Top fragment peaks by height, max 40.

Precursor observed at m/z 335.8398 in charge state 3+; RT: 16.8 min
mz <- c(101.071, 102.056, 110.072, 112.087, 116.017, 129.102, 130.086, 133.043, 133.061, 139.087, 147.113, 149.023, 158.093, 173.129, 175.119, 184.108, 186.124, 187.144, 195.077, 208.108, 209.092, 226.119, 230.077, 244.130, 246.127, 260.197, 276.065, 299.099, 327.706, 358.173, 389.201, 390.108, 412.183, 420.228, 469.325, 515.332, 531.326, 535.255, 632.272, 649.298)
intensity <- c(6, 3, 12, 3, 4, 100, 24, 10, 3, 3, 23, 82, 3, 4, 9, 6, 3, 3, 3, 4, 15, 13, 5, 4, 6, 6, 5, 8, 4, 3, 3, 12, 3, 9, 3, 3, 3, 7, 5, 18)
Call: IDKNDC(+57.02)LK (confidence 0.99)
Mods: carbamidomethylation on C6
Calculated monoisotopic mass: 1004.4961 Da
Precursor error: +1.5 ppm
Share of listed intensity explained: 50%
Backbone bonds with an ion: 6 of 7
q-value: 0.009
Measured neutral mass: 1004.498 Da
Order not shown by the fragments: I1-D2
Annotated peaks:
* 129.102 = y1-H2O
* 130.086 = y1-NH3
* 133.043 = imm. C(cam)
* 147.113 = y1
* 260.197 = y2
* 358.173 = DKN internal
* 389.201 = y6^2
* 390.108 = NDC(+57.02) internal
* 420.228 = y3
* 535.255 = y4
* 632.272 = y5-NH3
* 649.298 = y5

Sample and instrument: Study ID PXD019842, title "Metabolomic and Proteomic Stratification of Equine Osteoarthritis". Sample source (organism): Equus caballus. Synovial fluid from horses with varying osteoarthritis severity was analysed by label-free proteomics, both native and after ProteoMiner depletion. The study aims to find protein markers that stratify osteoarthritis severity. Experimental condition: material: synovial fluid; extract: native (no depletion). The peptides result from digestion with trypsin. MS used: Q Exactive.